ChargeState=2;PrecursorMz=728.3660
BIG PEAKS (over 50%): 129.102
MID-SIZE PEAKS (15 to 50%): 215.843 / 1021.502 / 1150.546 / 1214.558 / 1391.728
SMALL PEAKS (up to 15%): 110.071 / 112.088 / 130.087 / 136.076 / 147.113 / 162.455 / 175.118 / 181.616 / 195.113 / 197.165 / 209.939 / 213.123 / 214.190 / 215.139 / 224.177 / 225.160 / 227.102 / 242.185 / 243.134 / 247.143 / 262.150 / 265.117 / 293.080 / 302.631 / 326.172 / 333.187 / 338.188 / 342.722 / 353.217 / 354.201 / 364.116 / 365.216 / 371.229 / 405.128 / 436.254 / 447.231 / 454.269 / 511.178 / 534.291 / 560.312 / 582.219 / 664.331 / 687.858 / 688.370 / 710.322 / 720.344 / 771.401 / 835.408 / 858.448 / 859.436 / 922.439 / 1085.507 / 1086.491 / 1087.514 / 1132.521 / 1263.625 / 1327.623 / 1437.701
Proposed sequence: KIEYSM[Oxidation]QLNASR
Conf.: near certain, 99%
PTMs: oxidation on M6; Formula: C61H102N18O21S; Calculated monoisotopic mass: 1454.7188 Da; Share of listed intensity explained: 40%; Cleavages seen: 11 of 11; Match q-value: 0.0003
Matched peaks: 1150.546 y10-CH4SO+, 1214.558 y10+, 1021.502 y9-CH4SO+, 922.439 y8+, 175.118 y1+, 1263.625 y11-CH4SO+, 1085.507 y9+, 242.185 b2+, 688.370 y6+, 371.229 b3+, 447.231 y4+, 262.150 y2+, 1327.623 y11+, 353.217 b3-H2O+, 214.190 a2+, 136.076 immonium Y, 333.187 y3+, 354.201 b3-NH3+, 835.408 y7+, 560.312 y5+, 534.291 b4+, 225.160 b2-NH3+, 224.177 b2-H2O+, 112.088 immonium R-NH3

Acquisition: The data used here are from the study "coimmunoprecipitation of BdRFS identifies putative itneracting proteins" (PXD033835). The biological material was derived from Brachypodium distachyon. Sample details: material: leaf; health: healthy; extract: co-immunoprecipitation eluate, in-gel trypsin digest. Proteins were cut into peptides with trypsin. MS instrument: Q Exactive HF. Fragments with a clear isotope pattern were recalculated as singly charged ions.